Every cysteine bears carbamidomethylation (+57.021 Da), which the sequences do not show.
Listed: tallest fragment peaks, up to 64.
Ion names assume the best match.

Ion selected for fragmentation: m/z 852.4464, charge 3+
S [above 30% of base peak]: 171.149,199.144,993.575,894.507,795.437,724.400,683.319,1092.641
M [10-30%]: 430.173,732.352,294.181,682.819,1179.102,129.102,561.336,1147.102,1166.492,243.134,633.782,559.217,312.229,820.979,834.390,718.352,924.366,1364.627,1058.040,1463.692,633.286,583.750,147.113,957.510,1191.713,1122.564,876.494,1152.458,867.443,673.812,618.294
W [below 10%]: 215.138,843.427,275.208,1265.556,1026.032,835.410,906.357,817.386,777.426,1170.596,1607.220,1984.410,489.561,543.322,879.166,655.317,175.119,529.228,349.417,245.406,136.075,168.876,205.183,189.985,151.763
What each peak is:
| m/z | ion |
|---|---|
| 147.113 | y1 |
| 275.208 | y2 |
| 561.336 | y5 |
| 724.400 | y6 |
| 795.437 | y7 |
| 894.507 | y8 |
| 993.575 | y9 |
| 1092.641 | y10 |
| 1191.713 | y11 |
| 1058.040 | y19^2+ |
| 1122.564 | y20^2+ |
| 1179.102 | y21^2+ |
| 199.144 | b2 |
| 312.229 | b3 |
| 618.294 | b11^2+ |
| 1364.627 | b12 |
| 682.819 | b12^2+ |
| 1463.692 | b13 |
| 732.352 | b13^2+ |
| 129.102 | y1-18 |
| 543.322 | y5-18 |
| 777.426 | y7-18 |
| 876.494 | y8-18 |
| 1026.032 | y19-64^2+ |
| 1147.102 | y21-64^2+ |
| 1170.596 | y21-17^2+ |
| 673.812 | b12-18^2+ |
| 171.149 | a2 |
| 215.138 | int LE-28 |
| 243.134 | int LE |
| 136.075 | imm(Y) |
| 683.319 | b12^2+ 13C |
Likeliest peptide: VVLESDSKTM[Oxidation]EEVVVVAYGTQKK [firm, 99%]
Elemental formula: C111H187N27O39S
Calculated monoisotopic mass: 2554.3200 Da
Precursor error: -1.0 ppm
Share of listed intensity explained: 70%
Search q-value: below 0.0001
Observed mass: 2554.317 Da

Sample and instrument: Species: Prevotella intermedia ATCC 25611 = DSM 20706. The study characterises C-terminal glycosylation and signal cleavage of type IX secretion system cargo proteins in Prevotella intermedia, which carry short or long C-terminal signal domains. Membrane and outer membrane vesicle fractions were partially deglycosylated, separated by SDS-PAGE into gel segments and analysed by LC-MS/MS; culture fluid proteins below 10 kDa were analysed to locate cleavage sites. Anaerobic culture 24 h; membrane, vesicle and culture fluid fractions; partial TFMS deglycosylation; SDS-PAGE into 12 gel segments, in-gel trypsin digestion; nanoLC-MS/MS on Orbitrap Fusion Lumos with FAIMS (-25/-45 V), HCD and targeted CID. Conditions of this sample: strain: ATCC 25611; medium: brain-heart infusion and tryptic soy broth with hemin, vitamin K and cysteine; time: 24 h growth. Protein digestion was performed with trypsin. Recorded on Orbitrap Fusion Lumos.